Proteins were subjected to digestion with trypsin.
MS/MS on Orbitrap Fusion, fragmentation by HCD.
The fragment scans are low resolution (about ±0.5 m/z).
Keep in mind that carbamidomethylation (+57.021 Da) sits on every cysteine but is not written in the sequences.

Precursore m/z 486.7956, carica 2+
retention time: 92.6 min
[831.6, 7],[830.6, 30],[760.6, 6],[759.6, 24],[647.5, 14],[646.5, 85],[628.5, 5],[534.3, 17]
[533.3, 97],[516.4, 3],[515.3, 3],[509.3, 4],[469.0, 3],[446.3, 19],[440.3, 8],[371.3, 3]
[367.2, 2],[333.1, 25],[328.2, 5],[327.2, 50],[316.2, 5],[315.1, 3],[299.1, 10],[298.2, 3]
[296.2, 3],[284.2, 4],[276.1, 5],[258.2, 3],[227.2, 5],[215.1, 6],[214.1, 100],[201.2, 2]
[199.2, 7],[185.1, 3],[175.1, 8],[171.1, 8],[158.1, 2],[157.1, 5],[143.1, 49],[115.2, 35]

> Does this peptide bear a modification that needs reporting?
Yes, the peptide bears carbamylation on the N-terminus.

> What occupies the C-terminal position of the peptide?
That is arginine (R).

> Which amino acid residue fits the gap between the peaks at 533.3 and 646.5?
For a gap of 113.2, the match is leucine or isoleucine (L/I), with residue mass 113.1.

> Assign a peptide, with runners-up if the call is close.
[Carbamyl]-VALLSLGTR
Confidence: good, 90%

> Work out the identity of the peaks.
m/z 115.2: a(1)
m/z 143.1: b(1)
m/z 157.1: y(1)-H2O
m/z 175.1: y(1)
m/z 214.1: b(2)
m/z 276.1: y(2)
m/z 299.1: a(3)
m/z 316.2: y(3)-NH3
m/z 327.2: b(3)
m/z 333.1: y(3)
m/z 440.3: b(4)
m/z 446.3: y(4)
m/z 509.3: b(5)-H2O
m/z 515.3: y(5)-H2O
m/z 533.3: y(5)
m/z 534.3: y(5) M+1
m/z 646.5: y(6)
m/z 647.5: y(6) M+1
m/z 759.6: y(7)
m/z 760.6: y(7) M+1
m/z 830.6: y(8)
m/z 831.6: y(8) M+1

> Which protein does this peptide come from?
1-deoxy-D-xylulose-5-phosphate synthase (dxs, A0A2N9ATQ0), residues 524 to 532 (shared; other genes: 1).

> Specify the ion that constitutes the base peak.
The signal at m/z 214.1 corresponds to b(2), namely the first 2 residues (VA), charge 1+.

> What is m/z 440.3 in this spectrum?
m/z 440.3 is labelled b(4), which refers to the first 4 residues (VALL), charge 1+.